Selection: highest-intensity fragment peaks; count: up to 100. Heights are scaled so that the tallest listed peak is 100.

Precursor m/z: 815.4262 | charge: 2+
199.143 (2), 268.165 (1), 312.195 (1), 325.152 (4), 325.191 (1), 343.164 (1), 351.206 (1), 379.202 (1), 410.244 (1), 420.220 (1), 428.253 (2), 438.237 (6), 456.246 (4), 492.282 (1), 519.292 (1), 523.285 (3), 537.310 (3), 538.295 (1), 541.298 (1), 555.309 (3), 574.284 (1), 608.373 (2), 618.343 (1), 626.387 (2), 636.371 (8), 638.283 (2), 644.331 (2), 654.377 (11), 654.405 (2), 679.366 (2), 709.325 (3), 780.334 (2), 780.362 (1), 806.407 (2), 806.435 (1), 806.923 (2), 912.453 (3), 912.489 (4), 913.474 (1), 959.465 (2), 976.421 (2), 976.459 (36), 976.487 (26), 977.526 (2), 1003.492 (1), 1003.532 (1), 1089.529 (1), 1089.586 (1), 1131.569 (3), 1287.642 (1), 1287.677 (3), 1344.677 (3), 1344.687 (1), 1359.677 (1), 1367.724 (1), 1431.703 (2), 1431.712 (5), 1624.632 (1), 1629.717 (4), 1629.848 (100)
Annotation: 638.28 is y5 | 709.33 is y6 +A | 780.36 is y7 +A | 976.49 is y9 +PV | 1287.68 is y12 +PTI | 644.33 is y12++ | 1344.69 is y13 +G | 1431.71 is y14 +S | 199.14 is b2 +VV | 541.30 is b6 | 654.38 is b7 +I | 574.28 is y5-CH4SO | 959.47 is y9-NH3 | 1367.72 is y14-CH4SO | 268.17 is b3-H2O | 325.19 is b4-H2O | 523.29 is b6-H2O | 636.37 is b7-H2O | 626.39 is a7 | 806.44 is p-H2O++ | 806.92 is p-NH3++ | 1629.85 is p | 312.20 is int. PTI | 343.16 is int. SGPT
Possible identities:
1. VVSGPTIPVAATEM[+15.9949]NK (secure, 99%)
Modified residues: oxidation on M14 | Theoretical neutral mass: 1628.8444 Da | Mass error: -4.0 ppm | Explained intensity: 62% | Cleavages seen: 8 of 15 | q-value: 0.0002 | Measured neutral mass: 1628.838 Da | Residues the ladder does not order: P5-T6, P8-V9, T12-K16

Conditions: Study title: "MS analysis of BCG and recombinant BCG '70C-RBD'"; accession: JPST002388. Sauton medium cultures; culture filtrate and cell lysate separated by SDS-PAGE; 40 and 60 kDa bands excised, reduced, alkylated, in-gel trypsin digestion; nanoLC on TripleTOF 5600+ in data-dependent mode. Sample conditions: organism: Mycobacterium bovis BCG; medium: Sauton medium; extract: SDS-PAGE gel band, in-gel trypsin digest. Enzyme: trypsin. Mass spectrometer: TripleTOF 5600.